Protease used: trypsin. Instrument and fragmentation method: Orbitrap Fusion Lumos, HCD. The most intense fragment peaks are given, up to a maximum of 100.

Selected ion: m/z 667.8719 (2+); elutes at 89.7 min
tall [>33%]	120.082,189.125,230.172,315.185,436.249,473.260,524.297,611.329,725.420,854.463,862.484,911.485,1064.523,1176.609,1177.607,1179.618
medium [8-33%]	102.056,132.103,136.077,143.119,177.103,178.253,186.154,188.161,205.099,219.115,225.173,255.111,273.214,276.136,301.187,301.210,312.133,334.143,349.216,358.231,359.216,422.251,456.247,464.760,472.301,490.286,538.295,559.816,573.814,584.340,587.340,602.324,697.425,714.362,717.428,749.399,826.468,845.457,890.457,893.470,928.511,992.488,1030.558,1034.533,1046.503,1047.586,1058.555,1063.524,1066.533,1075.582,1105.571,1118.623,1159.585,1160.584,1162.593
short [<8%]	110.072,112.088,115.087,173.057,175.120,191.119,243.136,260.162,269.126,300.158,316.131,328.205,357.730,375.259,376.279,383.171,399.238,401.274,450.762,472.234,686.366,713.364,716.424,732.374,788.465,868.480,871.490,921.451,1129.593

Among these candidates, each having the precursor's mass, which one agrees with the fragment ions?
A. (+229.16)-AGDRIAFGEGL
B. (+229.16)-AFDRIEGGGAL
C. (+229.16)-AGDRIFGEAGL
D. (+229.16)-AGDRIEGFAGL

(+229.16)-AGDRIEGFAGL, labeled D. Compare the matched b and y ions: 9 for A, 7 for B, 12 for C and 16 for D.

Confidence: 90%
Other candidates: (+229.16)-AGDIREGFAGL 5%
Assigned peaks for the first candidate:
132.103,y_1
189.125,y_2
260.162,y_3
862.484,y_8
1034.533,y_10
301.210,b_1
358.231,b_2
473.260,b_3
871.490,b_6
436.249,b_6(2+)
928.511,b_7
464.760,b_7(2+)
1075.582,b_8
538.295,b_8(2+)
573.814,b_9(2+)
602.324,b_10(2+)
845.457,y_8-NH3
725.420,b_5-NH3
854.463,b_6-NH3
911.485,b_7-NH3
456.247,b_7-NH3(2+)
1058.555,b_8-NH3
1129.593,b_9-NH3
273.214,a_1
1047.586,a_8
276.136,int. GFA
300.158,int. IEG
316.131,int. EGF-H2O
334.143,int. EGF
399.238,int. RIE
102.056,E immonium
112.088,R-NH3 immonium
120.082,F immonium
230.172,intact tag